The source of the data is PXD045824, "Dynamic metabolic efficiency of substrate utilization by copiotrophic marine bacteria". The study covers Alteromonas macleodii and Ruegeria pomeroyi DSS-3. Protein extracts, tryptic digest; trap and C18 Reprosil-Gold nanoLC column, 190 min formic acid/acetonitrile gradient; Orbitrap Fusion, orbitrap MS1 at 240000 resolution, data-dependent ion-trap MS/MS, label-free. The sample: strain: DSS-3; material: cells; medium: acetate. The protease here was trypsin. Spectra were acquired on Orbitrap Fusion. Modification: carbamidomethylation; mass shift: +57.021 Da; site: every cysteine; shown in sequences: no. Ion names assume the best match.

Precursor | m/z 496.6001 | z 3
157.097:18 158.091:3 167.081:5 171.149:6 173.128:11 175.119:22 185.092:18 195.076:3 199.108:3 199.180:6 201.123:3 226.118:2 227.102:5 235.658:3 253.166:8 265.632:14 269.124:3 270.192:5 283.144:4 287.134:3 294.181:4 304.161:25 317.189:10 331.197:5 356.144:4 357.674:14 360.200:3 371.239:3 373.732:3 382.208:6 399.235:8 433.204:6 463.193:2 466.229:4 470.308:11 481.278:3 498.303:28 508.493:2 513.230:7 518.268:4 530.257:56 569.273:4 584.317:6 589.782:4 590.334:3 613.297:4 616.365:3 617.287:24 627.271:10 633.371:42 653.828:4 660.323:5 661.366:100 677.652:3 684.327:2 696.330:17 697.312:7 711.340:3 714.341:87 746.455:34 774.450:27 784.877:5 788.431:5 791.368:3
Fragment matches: 175.119 y1 +R, 304.161 y2 +E, 433.204 y3 +E, 530.257 y4 +P, 265.632 y4^2, 617.287 y5 +S, 714.341 y6 +P, 357.674 y6^2, 270.192 b2 +LR, 399.235 b3 +E, 498.303 b4 +V, 661.366 b5 +Y, 774.450 b6 +I, 158.091 y1-17, 287.134 y2-17, 513.230 y4-17, 696.330 y6-18, 697.312 y6-17, 253.166 b2-17, 382.208 b3-17, 481.278 b4-17, 371.239 a3, 470.308 a4, 633.371 a5, 746.455 a6, 157.097 internal-PS-28, 167.081 internal-PS-18, 185.092 internal-PS, 199.108 internal-PE-28, 227.102 internal-PE, 356.144 internal-PEE
What it could be:
- LREVYIPSPEER (firm, 99%)
Modified residues: none; Error: +0.3 ppm; Share of listed intensity explained: 81%; Bond coverage: 10 of 11; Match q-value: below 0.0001; Species: Ruegeria pomeroyi; Measured neutral mass: 1486.778 Da